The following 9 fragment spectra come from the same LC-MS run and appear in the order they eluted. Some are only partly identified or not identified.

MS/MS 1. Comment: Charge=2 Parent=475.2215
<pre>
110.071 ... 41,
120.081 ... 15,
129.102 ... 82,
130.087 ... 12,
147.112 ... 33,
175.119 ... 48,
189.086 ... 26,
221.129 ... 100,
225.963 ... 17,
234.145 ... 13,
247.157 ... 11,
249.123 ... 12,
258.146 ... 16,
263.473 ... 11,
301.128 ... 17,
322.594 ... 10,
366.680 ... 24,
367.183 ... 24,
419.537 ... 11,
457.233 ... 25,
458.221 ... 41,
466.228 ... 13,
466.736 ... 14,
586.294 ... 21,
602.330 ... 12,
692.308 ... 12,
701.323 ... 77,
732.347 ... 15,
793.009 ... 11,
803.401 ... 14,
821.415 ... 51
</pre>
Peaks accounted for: none made
Best match: not identified
Neutral mass: 948.428 Da

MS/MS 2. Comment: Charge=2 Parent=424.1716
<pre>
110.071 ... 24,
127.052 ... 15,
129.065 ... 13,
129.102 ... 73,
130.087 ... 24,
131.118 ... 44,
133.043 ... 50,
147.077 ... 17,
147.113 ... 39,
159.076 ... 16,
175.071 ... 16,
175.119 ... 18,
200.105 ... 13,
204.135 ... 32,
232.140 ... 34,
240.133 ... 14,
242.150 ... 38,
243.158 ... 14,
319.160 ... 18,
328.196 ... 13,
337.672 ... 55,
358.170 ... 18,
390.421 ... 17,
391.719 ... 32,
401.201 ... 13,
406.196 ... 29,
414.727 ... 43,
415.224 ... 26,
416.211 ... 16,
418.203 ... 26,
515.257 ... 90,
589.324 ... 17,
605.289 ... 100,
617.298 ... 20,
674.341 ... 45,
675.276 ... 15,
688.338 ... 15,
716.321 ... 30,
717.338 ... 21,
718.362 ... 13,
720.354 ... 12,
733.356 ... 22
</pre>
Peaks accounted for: [(175.119, "y1"), (232.140, "y2"), (418.203, "y4"), (515.257, "y5"), (133.043, "C(cam) immonium")]
Best match: GDC[Carbamidomethyl]PADGR
Confidence: 90%
Close rivals: nothing close
Neutral mass: 846.329 Da
Order not fixed by the main ion series: G1-C3, A5-D6

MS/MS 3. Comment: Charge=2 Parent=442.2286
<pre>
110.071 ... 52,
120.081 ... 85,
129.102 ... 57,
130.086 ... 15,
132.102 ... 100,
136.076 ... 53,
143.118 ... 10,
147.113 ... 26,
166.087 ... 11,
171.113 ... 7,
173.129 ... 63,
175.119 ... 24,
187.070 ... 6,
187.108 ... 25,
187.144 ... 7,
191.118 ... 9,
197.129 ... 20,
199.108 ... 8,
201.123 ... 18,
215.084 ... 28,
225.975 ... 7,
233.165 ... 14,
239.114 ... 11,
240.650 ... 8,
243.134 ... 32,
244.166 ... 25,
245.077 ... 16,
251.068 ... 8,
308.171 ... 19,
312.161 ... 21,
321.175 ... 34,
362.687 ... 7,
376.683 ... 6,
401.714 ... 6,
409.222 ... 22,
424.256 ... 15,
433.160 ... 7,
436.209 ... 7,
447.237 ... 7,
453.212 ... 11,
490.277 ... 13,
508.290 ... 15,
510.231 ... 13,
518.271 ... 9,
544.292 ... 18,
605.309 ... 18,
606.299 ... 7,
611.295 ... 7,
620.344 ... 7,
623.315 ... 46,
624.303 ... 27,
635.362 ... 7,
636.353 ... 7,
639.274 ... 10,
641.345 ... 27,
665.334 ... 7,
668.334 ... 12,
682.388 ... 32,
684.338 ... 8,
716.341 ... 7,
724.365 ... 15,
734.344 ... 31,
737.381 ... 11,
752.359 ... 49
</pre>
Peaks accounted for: [(132.102, "y1"), (171.113, "b2"), (308.171, "b3"), (409.222, "b4"), (508.290, "b5"), (623.315, "b6"), (312.161, "b6++"), (752.359, "b7"), (376.683, "b7++"), (243.134, "y2-H2O"), (490.277, "b5-H2O"), (605.309, "b6-H2O"), (734.344, "b7-H2O"), (143.118, "a2"), (724.365, "a7"), (453.212, "int HTVD"), (110.071, "H immonium")]
Best match: LGHTVDEL
Confidence: 85%
Close rivals: nothing close
Neutral mass: 882.443 Da
Order not fixed by the main ion series: L1-G2

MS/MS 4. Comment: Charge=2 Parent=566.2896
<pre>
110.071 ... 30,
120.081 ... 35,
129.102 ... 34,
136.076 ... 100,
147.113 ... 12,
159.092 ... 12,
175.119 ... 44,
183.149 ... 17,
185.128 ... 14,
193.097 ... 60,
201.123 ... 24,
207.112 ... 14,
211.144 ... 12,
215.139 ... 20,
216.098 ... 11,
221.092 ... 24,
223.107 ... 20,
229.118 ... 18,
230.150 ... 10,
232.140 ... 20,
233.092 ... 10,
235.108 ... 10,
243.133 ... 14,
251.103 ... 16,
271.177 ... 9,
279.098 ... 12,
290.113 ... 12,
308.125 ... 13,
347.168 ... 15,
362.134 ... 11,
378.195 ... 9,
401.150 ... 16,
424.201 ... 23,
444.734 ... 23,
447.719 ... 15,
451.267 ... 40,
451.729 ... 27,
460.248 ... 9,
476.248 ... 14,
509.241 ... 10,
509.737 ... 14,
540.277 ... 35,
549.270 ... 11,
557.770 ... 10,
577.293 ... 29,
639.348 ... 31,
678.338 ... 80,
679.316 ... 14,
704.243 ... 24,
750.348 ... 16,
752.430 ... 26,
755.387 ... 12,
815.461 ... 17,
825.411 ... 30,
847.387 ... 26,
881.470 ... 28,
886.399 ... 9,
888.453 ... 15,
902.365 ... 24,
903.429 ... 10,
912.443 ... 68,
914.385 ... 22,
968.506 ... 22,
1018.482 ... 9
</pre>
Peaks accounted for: [(175.119, "y1"), (540.277, "y4"), (639.348, "y5"), (752.430, "y6"), (881.470, "y7"), (968.506, "y8"), (251.103, "b2"), (476.248, "y8-NH3++"), (233.092, "b2-H2O"), (362.134, "b3-H2O"), (223.107, "a2"), (557.770, "precursor-NH3++"), (136.076, "Y immonium")]
Best match: YSELVTTYR
Confidence: 95%
Close rivals: nothing close
Neutral mass: 1130.565 Da
Order not fixed by the main ion series: T6-Y8
Further peaks fit a co-eluting peptide: GYSFTTTAER/2 at m/z 566.77, with b2 221.092, b3 308.125, y5 577.293, y6 678.338, y7 825.411, y8 912.443

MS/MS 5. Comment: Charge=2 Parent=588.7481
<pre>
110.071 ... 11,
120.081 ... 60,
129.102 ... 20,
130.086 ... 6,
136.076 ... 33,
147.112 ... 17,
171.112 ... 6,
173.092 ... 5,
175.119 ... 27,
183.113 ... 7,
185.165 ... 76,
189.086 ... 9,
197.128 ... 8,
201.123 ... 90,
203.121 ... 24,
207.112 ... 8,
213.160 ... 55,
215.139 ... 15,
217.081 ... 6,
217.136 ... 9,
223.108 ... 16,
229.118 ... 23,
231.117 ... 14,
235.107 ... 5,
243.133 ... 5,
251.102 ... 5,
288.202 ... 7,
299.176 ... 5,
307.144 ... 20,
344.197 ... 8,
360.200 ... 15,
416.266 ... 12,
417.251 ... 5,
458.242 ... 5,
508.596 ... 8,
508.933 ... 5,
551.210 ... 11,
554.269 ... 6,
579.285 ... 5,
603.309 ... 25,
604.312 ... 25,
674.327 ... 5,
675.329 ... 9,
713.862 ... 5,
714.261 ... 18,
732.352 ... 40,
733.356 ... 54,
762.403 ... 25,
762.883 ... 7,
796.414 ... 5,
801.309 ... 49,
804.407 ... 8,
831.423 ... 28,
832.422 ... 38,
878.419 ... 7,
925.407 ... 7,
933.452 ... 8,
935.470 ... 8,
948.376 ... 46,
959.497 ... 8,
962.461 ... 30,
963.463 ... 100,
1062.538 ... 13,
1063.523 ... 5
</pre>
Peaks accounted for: [(147.112, "y1"), (307.144, "y2"), (551.210, "y4"), (801.309, "y6"), (948.376, "y7"), (229.118, "b2"), (129.102, "y1-H2O"), (130.086, "y1-NH3"), (201.123, "a2"), (120.081, "F immonium"), (136.076, "Y immonium")]
Best match: DLFSYDEC[Carbamidomethyl]K
Confidence: 80%
Close rivals: nothing close
Neutral mass: 1175.482 Da
Further peaks fit a co-eluting peptide: LVMVEGELER/2 at m/z 587.81, with y1 175.119, b2 213.160, b3 344.197, y5 603.309, y6 732.352, y7 831.423, y8 962.461

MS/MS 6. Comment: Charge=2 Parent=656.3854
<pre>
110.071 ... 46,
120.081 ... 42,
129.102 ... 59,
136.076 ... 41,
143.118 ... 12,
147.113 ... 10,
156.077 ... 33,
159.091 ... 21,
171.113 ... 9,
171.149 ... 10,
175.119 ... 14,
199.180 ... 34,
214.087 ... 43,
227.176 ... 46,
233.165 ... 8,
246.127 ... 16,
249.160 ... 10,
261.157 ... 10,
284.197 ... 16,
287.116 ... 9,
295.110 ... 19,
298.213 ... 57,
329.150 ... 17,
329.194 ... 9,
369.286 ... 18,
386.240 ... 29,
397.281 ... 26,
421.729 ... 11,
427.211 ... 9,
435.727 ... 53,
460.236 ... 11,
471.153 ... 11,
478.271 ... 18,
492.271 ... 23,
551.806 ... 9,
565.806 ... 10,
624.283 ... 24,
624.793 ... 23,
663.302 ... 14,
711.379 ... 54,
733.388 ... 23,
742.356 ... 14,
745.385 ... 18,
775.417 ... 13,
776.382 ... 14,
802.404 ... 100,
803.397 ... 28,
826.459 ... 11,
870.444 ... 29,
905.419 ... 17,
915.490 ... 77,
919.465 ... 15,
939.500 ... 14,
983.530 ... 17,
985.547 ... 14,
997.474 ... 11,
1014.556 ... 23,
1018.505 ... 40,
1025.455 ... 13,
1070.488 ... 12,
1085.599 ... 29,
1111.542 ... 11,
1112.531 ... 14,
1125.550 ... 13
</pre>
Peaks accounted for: none made
Best match: unassigned
Neutral mass: 1310.756 Da

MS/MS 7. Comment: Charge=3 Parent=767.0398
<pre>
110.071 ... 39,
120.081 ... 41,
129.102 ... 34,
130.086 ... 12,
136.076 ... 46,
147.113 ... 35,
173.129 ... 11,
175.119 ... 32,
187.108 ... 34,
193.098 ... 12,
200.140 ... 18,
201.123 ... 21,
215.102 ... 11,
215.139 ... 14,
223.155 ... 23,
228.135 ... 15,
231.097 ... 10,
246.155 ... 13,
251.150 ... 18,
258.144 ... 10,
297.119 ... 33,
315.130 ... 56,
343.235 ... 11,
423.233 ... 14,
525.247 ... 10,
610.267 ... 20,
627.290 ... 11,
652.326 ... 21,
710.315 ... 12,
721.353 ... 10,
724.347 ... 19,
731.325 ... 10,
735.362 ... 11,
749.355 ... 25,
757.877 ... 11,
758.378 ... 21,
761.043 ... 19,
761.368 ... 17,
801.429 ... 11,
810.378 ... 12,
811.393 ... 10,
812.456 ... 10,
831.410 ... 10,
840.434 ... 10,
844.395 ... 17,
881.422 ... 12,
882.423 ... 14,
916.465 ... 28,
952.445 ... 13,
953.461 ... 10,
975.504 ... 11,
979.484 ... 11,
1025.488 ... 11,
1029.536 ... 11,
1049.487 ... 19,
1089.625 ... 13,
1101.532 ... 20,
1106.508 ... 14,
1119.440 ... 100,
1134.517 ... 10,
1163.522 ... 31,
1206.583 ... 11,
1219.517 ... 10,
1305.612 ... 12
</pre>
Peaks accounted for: [(175.119, "y1"), (423.233, "y3"), (801.429, "y6"), (916.465, "y7"), (1029.536, "y8"), (844.395, "y14++"), (251.150, "b2"), (840.434, "b7"), (721.353, "y12-H2O++"), (223.155, "a2"), (761.043, "precursor-H2O+++"), (761.368, "precursor-NH3+++"), (110.071, "H immonium"), (120.081, "F immonium")]
Best match: HIM[Oxidation]LTLDEEDGLDQIHTFR
Confidence: 85%
Close rivals: nothing close
Neutral mass: 2298.098 Da
Order not fixed by the main ion series: H1-I2, M3-T5, L6-D7, E8-G11, Q14-H16, T17-F18

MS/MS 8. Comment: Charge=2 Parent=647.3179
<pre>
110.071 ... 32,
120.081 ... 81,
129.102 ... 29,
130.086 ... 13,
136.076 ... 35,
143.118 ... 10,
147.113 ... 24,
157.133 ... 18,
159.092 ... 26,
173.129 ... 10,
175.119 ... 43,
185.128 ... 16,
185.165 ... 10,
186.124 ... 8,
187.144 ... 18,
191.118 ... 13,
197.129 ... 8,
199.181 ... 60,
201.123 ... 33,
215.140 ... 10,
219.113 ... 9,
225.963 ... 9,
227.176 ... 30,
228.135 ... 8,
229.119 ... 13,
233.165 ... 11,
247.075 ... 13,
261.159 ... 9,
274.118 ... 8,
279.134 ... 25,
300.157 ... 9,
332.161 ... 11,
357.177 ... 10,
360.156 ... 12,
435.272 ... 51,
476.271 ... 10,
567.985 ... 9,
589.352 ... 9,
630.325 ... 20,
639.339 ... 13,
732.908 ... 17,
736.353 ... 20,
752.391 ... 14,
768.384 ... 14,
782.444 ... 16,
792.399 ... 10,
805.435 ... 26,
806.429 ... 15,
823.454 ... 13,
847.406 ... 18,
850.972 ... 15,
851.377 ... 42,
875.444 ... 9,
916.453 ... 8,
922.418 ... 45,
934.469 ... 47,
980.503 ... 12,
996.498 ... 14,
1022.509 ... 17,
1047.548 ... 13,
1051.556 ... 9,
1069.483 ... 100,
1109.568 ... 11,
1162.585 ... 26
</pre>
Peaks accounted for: none made
Best match: not identified
Neutral mass: 1292.621 Da

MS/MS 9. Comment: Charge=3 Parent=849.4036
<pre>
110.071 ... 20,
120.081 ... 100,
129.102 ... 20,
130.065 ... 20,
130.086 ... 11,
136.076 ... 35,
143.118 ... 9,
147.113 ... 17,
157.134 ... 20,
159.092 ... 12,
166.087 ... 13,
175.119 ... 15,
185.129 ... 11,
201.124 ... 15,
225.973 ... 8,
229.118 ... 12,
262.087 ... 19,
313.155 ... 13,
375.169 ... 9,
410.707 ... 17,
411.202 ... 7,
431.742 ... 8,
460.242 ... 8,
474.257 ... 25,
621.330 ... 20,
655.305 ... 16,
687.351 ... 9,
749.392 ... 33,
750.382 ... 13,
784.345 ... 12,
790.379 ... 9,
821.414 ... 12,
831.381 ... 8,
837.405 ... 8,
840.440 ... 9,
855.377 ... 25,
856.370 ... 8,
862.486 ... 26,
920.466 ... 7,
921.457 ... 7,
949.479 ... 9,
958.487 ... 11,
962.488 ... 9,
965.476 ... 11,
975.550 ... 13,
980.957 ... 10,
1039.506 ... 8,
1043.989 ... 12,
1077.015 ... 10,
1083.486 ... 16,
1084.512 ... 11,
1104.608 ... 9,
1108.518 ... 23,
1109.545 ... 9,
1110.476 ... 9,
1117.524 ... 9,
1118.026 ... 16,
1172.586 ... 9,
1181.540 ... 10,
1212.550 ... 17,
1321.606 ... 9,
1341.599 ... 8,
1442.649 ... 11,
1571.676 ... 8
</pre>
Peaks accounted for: [(147.113, "y1"), (655.305, "y5"), (784.345, "y6"), (855.377, "y7"), (1083.486, "y9"), (1212.550, "y10"), (1571.676, "y13"), (621.330, "b6"), (749.392, "b7"), (862.486, "b8"), (431.742, "b8++"), (975.550, "b9"), (1104.608, "b10"), (129.102, "y1-H2O"), (130.086, "y1-NH3"), (110.071, "H immonium"), (136.076, "Y immonium")]
Best match: AHADLLQLLETEEDLAESEEYK
Confidence: 90%
Close rivals: nothing close
Neutral mass: 2545.189 Da
Order not fixed by the main ion series: A1-L6, T11-E12, D14-L15, S18-Y21

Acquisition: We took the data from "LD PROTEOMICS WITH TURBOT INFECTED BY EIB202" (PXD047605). The sample was sourced from Scophthalmus maximus. Conditions of this sample: material: liver lipid droplets; time: 48 hours post-injection; treatment: PBS injection (control). enzyme=trypsin. Fragmentation was carried out by HCD, with Q Exactive HF as the instrument.